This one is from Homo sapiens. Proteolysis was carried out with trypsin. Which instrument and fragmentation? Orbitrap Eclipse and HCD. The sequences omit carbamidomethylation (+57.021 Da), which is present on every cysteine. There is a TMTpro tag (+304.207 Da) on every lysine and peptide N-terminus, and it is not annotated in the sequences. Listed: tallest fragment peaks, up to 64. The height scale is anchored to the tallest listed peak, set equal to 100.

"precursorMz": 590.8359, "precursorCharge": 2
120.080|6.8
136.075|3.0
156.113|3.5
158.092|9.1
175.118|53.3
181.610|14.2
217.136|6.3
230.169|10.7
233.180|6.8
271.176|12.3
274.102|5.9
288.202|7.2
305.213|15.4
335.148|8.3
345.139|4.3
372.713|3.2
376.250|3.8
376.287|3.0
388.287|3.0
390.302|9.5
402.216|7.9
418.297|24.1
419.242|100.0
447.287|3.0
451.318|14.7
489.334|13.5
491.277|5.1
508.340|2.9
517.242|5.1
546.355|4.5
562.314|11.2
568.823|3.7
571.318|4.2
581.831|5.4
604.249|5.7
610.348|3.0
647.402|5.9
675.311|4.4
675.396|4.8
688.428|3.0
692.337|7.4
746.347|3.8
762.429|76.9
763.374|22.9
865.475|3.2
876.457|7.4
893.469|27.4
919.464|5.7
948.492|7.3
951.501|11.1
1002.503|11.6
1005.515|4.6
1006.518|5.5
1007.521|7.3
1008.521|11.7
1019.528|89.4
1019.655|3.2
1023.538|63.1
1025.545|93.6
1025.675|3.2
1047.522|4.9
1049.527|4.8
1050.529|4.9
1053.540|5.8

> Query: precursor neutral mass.
Mass (neutral) 1179.657 Da, computed as (m/z − 1.00728) × 2.

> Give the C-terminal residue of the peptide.
Arginine, R.

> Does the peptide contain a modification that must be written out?
No, nothing to report.

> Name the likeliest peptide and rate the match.
1. LATGDMLR | 99%

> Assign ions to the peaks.
y1 175.118
y2 288.202
y3 419.242
y6 692.337
y7 763.374
b1 418.297
b2 489.334
b4 647.402
b5 762.429
b6 893.469
y1-NH3 158.092
y2-NH3 271.176
y3-NH3 402.216
y4-NH3 517.242
y6-NH3 675.311
y7-NH3 746.347
a1 390.302
a6 865.475
parent-H2O++ 581.831
int(TGD) 274.102
int(ATGD) 345.139
cleaved tag 305.213